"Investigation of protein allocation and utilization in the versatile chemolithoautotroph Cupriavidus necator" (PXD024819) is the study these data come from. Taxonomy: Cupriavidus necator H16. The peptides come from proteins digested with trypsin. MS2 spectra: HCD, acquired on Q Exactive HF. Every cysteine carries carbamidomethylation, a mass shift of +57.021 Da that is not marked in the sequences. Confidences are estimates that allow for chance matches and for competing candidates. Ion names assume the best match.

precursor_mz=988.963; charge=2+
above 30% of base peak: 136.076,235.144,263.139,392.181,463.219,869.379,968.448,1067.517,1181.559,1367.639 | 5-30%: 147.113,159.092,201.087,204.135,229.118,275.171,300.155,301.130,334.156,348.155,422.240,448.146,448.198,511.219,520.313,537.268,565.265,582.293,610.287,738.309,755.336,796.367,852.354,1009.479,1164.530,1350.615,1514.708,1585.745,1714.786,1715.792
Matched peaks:
* 147.113 = y1 +K
* 204.135 = y2 +G
* 275.171 = y3 +A
* 422.240 = y4 +F
* 537.268 = y5 +D
* 755.336 = y6 +W(+31.99)
* 869.379 = y7 +N
* 968.448 = y8 +V
* 1067.517 = y9 +V
* 1181.559 = y10 +N
* 1367.639 = y11 +W
* 1514.708 = y12 +F
* 1585.745 = y13 +A
* 1714.786 = y14 +E
* 263.139 = b2 +YV
* 392.181 = b3 +E
* 463.219 = b4 +A
* 610.287 = b5 +F
* 796.367 = b6 +W
* 1009.479 = b8 +NV
* 738.309 = y6-17
* 852.354 = y7-17
* 1164.530 = y10-17
* 1350.615 = y11-17
* 235.144 = a2
* 582.293 = a5
* 201.087 = int(EA)
* 229.118 = int(VE)
* 300.155 = int(VEA)
* 301.130 = int(WN)
* 334.156 = int(FW)
* 348.155 = int(EAF)
* 448.146 = int(NW(+31.99)D)
* 448.198 = int(FWN)
* 136.076 = imm Y
* 159.092 = imm W
* 1715.792 = y14 M+1
Suggested sequence: YVEAFWNVVNW(+31.99)DFAGK (confidence 90%)
Modified residues: dioxidation on W11
Calculated mass: 1975.9105 Da
Bonds covered: 14 of 15
Protein match: Superoxide dismutase (sodA, Q0KE13)
Precursor neutral mass: 1975.911 Da
Residues the ladder does not order: Y1-V2